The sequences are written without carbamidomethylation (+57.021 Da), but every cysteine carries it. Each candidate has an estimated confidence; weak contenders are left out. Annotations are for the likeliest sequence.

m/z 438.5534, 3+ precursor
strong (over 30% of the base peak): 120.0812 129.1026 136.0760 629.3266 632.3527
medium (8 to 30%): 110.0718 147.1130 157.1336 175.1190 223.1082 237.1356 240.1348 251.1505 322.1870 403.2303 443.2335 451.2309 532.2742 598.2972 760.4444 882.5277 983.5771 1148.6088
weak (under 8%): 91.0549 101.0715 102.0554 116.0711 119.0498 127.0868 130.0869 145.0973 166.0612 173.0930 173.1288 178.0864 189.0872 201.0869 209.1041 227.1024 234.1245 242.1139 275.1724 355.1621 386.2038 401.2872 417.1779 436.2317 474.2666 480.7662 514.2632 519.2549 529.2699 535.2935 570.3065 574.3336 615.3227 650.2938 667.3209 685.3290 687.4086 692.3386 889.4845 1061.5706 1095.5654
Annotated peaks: y1 +K (147.1130), y3 +GA (275.1724), y4 +Q (403.2303), y5 +E (532.2742), y6 +P (629.3266), b2 +LH (251.1505), b3 +A (322.1870), b4 +E (451.2309), b5 +F (598.2972), b6 +S (685.3290), y1-H2O (129.1026), y1-NH3 (130.0869), y4-NH3 (386.2038), y5-H2O (514.2632), b6-H2O (667.3209), a5 (570.3065), int(PEQ) (355.1621), imm. Q (101.0715), imm. E (102.0554), imm. H (110.0718), imm. F (120.0812)
Top candidate: LHAEFSPEQGAK
Est. probability: 99%
Chemical formula: C58H88N16O19
Mass error: -2.1 ppm
Matched intensity: 41%
Backbone bonds with an ion: 9 of 11
Observed mass: 1312.638 Da
Order not fixed by the main ion series: L1-H2, G10-A11

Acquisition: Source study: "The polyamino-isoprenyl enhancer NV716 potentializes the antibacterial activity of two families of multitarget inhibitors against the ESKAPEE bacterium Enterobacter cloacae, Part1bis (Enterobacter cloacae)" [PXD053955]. Taxon: Enterobacter cloacae. Experimental condition: strain: ATCC 23355; material: cell lysate; extract: streptavidin enrichment of click-labelled proteins. Cleaved with trypsin. Data were collected on Q Exactive Plus. The peak lists were processed by MaxQuant, which moves fragments of known charge to their 1+ m/z.